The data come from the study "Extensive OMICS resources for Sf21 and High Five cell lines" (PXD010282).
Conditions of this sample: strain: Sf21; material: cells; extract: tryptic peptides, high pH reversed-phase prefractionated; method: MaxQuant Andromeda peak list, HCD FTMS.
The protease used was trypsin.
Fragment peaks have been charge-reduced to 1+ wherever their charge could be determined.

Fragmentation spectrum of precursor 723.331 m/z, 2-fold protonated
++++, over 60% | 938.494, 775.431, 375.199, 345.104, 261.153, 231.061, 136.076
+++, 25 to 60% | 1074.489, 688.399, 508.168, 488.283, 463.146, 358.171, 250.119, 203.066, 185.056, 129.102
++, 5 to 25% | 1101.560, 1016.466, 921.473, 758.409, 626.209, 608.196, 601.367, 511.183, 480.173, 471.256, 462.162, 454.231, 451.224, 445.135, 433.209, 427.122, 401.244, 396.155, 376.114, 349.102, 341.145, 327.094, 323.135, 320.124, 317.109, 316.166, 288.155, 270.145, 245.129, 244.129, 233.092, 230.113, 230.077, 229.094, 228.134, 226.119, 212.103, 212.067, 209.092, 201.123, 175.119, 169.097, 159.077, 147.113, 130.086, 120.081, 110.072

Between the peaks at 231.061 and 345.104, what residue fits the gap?
For a gap of 114.043, the match is asparagine (N), with residue mass 114.043.

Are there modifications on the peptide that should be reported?
The answer is no.

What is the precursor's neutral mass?
1444.647 Da. Working: subtract the proton mass 1.00728 from the m/z, then multiply by 2.

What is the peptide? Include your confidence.
DDNYYSSLLNNK (confidence 0.99)

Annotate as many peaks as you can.
ion	m/z
b3	345.104
y3	375.199
y7	775.431
b2	231.061
y2	261.153
Imm-Y	136.076
y8	938.494
y4	488.283
y1-H2O	129.102
a2	203.066
y3-NH3	358.171
y6	688.399
b4	508.168
internal SSL-H2O	270.145
internal DN	230.077
a4	480.173
b3-H2O	327.094
internal SSL	288.155
y1	147.113
y5	601.367
y2-NH3	244.129
a3	317.109
y4-NH3	471.256
y8-NH3	921.473
internal LN	228.134
y9	1101.560
internal NN	229.094
internal SL	201.123
y7-NH3	758.409
y1-NH3	130.086

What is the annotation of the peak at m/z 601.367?
m/z 601.367 is due to y5, that is, the last 5 residues (LLNNK), charge 1+.

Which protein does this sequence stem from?
Phosphatidylserine decarboxylase proenzyme, mitochondrial (LOC118281176, A0A9R0DJY1, Spodoptera frugiperda), residues 204 to 215.

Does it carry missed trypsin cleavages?
There are none.

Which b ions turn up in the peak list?
b2, b3 and b4.